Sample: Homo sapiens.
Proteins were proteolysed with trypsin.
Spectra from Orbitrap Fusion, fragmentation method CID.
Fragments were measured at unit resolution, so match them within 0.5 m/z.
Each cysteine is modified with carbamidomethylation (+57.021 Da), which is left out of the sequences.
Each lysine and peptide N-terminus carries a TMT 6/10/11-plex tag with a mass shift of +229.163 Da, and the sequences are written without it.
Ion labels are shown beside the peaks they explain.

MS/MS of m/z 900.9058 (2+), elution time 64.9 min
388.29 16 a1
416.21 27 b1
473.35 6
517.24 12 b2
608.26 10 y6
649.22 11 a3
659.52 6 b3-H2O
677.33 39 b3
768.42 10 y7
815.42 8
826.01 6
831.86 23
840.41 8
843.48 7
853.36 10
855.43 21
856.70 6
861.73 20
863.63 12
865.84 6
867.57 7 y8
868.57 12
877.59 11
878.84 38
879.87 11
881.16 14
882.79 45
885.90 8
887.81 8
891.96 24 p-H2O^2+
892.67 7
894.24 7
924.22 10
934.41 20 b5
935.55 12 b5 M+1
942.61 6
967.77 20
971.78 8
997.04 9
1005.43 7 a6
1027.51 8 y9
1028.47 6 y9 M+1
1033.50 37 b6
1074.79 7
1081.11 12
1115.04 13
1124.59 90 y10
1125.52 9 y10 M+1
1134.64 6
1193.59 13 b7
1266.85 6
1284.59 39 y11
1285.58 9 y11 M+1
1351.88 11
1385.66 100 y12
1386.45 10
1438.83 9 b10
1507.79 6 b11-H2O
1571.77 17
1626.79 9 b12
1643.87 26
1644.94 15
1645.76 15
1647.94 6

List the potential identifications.
WTCPCVCTGSSTR
Confidence in the match: 0.99
Close rivals: -

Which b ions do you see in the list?
b1, b2, b3, b5, b6, b7, b10 and b12.